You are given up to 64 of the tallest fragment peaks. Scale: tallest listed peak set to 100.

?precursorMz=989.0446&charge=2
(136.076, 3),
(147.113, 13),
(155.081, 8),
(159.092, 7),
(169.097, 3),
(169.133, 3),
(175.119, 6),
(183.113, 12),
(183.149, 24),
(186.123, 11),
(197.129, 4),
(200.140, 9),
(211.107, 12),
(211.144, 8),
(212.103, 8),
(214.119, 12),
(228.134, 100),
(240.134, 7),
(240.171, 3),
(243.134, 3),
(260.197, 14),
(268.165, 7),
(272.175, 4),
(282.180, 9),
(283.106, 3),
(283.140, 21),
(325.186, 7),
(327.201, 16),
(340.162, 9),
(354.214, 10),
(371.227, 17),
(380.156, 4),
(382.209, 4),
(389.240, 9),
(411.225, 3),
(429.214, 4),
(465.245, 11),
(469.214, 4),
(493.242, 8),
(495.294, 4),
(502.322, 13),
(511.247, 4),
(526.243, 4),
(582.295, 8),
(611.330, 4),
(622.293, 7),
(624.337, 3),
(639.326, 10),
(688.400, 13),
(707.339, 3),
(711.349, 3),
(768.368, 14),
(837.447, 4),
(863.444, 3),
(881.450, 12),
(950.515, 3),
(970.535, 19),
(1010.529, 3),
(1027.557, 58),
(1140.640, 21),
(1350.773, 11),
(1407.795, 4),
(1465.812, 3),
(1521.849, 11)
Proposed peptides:
1) INVEGGGPIIGPGQWIEIK [99%]
Modified residues: none | Molecular formula: C91H145N23O26 | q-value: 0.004 | Source protein: Methane monooxygenase/ammonia monooxygenase subunit B (LMG27198_06180, A0A9W6GU36) | Location: 138-156 | Measured neutral mass: 1976.075 Da | Stretches of unproven order: I1-N2, P8-I9, P12-Q14
Interpreted peaks: 147.113 y(1) +K | 260.197 y(2) +I | 389.240 y(3) +E | 502.322 y(4) +I | 688.400 y(5) +W | 970.535 y(8) +PGQ | 1027.557 y(9) +G | 1140.640 y(10) +I | 1350.773 y(12) +PI | 1407.795 y(13) +G | 1521.849 y(15) +GG | 228.134 b(2) +IN | 327.201 b(3) +V | 837.447 b(9) | 371.227 y(3)-H2O | 1010.529 y(9)-NH3 | 211.107 b(2)-NH3 | 707.339 b(8)-NH3 | 200.140 a(2) | 155.081 int GP | 183.149 int PI-CO | 186.123 int NV-CO | 211.144 int PI | 212.103 int GGP | 214.119 int NV | 243.134 int IE | 268.165 int GPI | 283.140 int PGQ | 325.186 int GGPI | 340.162 int GPGQ | 429.214 int WIE | 711.349 int PGQWIE | 159.092 W immonium

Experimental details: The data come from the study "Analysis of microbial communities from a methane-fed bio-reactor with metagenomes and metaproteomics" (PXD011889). Peptides were generated by digestion with trypsin. Tandem mass spectra were obtained on Q Exactive Plus by means of HCD fragmentation.